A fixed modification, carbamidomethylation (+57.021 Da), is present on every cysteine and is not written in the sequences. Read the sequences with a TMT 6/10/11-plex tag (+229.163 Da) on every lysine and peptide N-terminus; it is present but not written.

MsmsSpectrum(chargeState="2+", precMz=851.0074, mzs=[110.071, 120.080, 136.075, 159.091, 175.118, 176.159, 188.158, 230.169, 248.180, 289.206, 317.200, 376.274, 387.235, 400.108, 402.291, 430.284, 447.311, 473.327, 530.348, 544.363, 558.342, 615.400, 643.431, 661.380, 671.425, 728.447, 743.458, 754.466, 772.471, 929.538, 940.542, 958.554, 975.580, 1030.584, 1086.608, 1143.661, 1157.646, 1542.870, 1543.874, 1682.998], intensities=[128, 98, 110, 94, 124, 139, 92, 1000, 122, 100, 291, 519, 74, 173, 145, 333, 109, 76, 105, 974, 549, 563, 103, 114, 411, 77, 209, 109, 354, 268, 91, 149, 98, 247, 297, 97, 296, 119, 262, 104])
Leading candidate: SIQLTWQAPAK (99%)
PTMs: only the fixed ones | Chemical formula: C73[13C]8H131N17[15N]2O20 | Mass error: -1.4 ppm | Bonds covered: 10 of 10 | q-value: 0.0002 | Source protein: Fibronectin type-III domain-containing protein (NEMVEDRAFT_v1g242500, A7S317) | Position in protein: 121-131 | Order taken from the database: none
Peak assignments:
159.091 Imm-W
230.169 tag ion
289.206 a1+
317.200 b1+
376.274 y1+
402.291 a2+
430.284 b2+
447.311 y2+
530.348 a3+
544.363 y3+
558.342 b3+
615.400 y4+
643.431 a4+
671.425 b4+
743.458 y5+
754.466 b5-H2O+
772.471 b5+
929.538 y6+
940.542 b6-H2O+
958.554 b6+
1030.584 y7+
1086.608 b7+
1143.661 y8+
1157.646 b8+

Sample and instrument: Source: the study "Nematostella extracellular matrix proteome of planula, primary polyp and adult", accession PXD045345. Organism: Nematostella vectensis. Sample details: material: decellularized mesoglea (extracellular matrix). Protease used: trypsin. Acquisition instrument: Q Exactive.